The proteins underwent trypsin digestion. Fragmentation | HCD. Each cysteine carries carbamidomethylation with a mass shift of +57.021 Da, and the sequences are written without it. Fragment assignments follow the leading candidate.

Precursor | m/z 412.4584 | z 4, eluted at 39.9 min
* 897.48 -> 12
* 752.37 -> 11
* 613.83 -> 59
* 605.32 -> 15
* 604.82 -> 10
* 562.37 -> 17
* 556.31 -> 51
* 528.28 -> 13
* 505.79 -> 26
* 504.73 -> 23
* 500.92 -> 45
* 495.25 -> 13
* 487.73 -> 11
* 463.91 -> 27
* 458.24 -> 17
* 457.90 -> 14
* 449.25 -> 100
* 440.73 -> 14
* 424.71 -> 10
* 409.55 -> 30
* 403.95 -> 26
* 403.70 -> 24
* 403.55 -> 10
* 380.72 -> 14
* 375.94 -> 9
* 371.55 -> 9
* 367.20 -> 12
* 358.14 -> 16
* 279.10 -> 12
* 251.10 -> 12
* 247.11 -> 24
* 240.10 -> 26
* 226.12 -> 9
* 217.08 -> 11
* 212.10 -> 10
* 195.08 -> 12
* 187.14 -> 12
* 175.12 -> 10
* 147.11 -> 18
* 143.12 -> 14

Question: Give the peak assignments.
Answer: y1 (147.11); DT internal (217.08); b2-H2O (240.10); YD-CO internal (251.10); YD internal (279.10); y6++ (380.72); y10+++ (409.55); y7-NH3++ (440.73); y7++ (449.25); y11+++ (463.91); y8++ (505.79); y9++ (556.31); y10-H2O++ (604.82); y10-H2O++ M+1 (605.32); y10++ (613.83); y7 (897.48)

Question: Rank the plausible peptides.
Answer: EQYDTIHRLETNK
Estimated confidence: near certain
Also possible: none close

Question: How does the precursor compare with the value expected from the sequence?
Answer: By calculation the m/z is 412.4588, which means an error of -0.9 ppm.

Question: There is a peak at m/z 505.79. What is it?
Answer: Peak at m/z 505.79, assigned y8++: the last 8 residues (IHRLETNK), charge 2+.

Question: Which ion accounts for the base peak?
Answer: m/z 449.25: y7++, the last 7 residues (HRLETNK), charge 2+.

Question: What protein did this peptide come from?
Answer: Pre-mRNA-splicing factor CWC22 homolog (CWC22, Q9HCG8), residues 531 to 543.